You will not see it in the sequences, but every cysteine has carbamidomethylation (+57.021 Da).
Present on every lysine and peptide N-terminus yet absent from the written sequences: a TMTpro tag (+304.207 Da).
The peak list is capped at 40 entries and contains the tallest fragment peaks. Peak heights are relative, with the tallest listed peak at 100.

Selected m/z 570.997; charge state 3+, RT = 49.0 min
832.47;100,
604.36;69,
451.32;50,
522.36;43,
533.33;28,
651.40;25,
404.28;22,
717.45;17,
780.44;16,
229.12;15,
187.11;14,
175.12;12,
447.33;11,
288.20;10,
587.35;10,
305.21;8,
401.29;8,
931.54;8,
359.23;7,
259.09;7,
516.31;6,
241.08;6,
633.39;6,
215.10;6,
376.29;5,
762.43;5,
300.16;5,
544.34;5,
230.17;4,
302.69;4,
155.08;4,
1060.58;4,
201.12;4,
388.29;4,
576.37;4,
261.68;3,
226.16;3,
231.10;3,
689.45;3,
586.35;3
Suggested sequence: VEAIDVEEAK [99%]
Modified residues: only the fixed ones
Chemical formula: C63[13C]14H129N13[15N]4O25
Theoretical neutral mass: 1709.9697 Da
Share of listed intensity explained: 85%
Protein match: DNA replication licensing factor MCM4 (MCM4, P33991)
Precursor neutral mass: 1709.969 Da
Residues the ladder does not order: none
Peaks accounted for: 187.11 int. DV-28 | 201.12 int. ID-28 | 215.10 int. DV | 226.16 y1^2+ | 229.12 int. ID | 231.10 int. EE-28 | 241.08 int. EE-18 | 259.09 int. EE | 261.68 y2^2+ | 300.16 int. AID | 305.21 intact tag | 376.29 a1 | 404.28 b1 | 451.32 y1 | 522.36 y2 | 533.33 b2 | 576.37 a3 | 586.35 b3-18 | 604.36 b3 | 633.39 y3-18 | 651.40 y3 | 689.45 a4 | 717.45 b4 | 762.43 y4-18 | 780.44 y4 | 832.47 b5 | 931.54 b6 | 1060.58 b7

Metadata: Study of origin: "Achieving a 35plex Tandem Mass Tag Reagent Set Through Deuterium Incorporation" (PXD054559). The biological material was derived from Homo sapiens. Sample conditions: material: cells. The protein sample was treated with trypsin for digestion. Fragmentation was done with HCD.